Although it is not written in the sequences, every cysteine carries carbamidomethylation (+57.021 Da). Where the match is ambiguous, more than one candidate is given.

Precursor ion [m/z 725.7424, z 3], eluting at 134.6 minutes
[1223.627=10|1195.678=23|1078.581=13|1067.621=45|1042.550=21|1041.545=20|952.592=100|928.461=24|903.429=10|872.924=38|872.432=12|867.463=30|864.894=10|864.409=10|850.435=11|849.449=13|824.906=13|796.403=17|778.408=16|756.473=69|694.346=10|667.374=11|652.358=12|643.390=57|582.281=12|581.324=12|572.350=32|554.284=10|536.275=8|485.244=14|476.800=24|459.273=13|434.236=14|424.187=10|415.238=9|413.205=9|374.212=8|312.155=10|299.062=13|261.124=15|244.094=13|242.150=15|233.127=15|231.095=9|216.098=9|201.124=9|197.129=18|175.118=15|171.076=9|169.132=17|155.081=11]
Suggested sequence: QSPGALLEALQDPVLALQGVR
How sure: 99%
Modifications: none
Elemental formula: C96H163N27O30
Calculated mass: 2174.2059 Da
Error: -0.3 ppm
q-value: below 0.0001
From protein: Ras GTPase-activating-like protein IQGAP3 isoform X1 (Iqgap3, A0A9J7J4X4)
Organism: Cricetulus griseus
Neutral mass: 2174.205 Da
Residues the ladder does not order: Q1-S2, P3-L7, E8-A9, P13-V14, Q18-V20
What each peak is: 175.118 -> y1, 459.273 -> y4, 572.350 -> y5, 643.390 -> y6, 756.473 -> y7, 952.592 -> y9, 476.800 -> y9++, 1067.621 -> y10, 1195.678 -> y11, 216.098 -> b2, 667.374 -> b7, 867.463 -> b9, 1223.627 -> b12, 424.187 -> b5-NH3, 536.275 -> b6-H2O, 778.408 -> b8-H2O, 849.449 -> b9-H2O, 850.435 -> b9-NH3, 155.081 -> PG internal, 169.132 -> PV-CO internal, 197.129 -> PV internal, 242.150 -> LQ internal, 244.094 -> QD internal, 312.155 -> DPV internal

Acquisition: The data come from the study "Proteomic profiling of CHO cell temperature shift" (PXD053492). The sample was sourced from Cricetulus griseus. Experimental condition: strain: CHO-K1 (monoclonal antibody producing); material: cells; medium: SFM-II; treatment: 37 °C (no shift). Digestion was done with trypsin. Precursors were fragmented using HCD; instrument: Orbitrap Eclipse.